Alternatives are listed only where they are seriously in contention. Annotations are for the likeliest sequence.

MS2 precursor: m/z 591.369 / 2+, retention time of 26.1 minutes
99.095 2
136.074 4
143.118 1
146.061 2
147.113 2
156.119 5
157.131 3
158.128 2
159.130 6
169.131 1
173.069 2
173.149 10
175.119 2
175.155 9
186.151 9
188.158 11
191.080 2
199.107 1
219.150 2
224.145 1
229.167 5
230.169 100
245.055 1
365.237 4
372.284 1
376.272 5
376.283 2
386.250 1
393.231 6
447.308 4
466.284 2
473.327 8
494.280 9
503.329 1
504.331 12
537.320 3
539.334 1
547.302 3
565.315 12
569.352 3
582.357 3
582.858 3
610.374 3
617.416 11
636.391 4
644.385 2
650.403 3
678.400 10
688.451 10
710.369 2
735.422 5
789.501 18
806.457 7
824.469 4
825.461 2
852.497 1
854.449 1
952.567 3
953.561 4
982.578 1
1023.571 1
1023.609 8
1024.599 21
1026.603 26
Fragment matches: 376.272 y1; 447.308 y2; 504.331 y3; 617.416 y4; 688.451 y5; 789.501 y6; 393.231 b1; 494.280 b2; 565.315 b3; 678.400 b4; 735.422 b5; 806.457 b6; 386.250 y6-H2O(2+); 547.302 b3-H2O; 365.237 a1; 466.284 a2; 537.320 a3; 650.403 a4; 582.357 precursor-H2O(2+); 582.858 precursor-NH3(2+); 136.074 Imm-Y; 230.169 cleaved tag
Interpretation: [TMT6plex]-YTALGAK[TMT6plex]
Confidence: very strong, 99%
Modifications: a TMT 6/10/11-plex tag on the N-terminus and a TMT 6/10/11-plex tag on K7
Calculated mass: 1180.7222 Da
Intensity explained: 57%
Bond coverage: 6 of 6
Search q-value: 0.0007
Observed mass: 1180.723 Da
Residues the ladder does not order: none

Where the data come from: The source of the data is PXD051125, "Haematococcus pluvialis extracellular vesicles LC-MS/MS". Conditions of this sample: organism: Haematococcus pluvialis; material: extracellular vesicles from culture medium; treatment: high light (350 µmol/m2/s) and sodium acetate (45 mM) stress; extract: exosome protein extraction kit, tryptic peptides; method: TMT labelling, HPLC fractionation, LC-MS/MS. Digest: trypsin.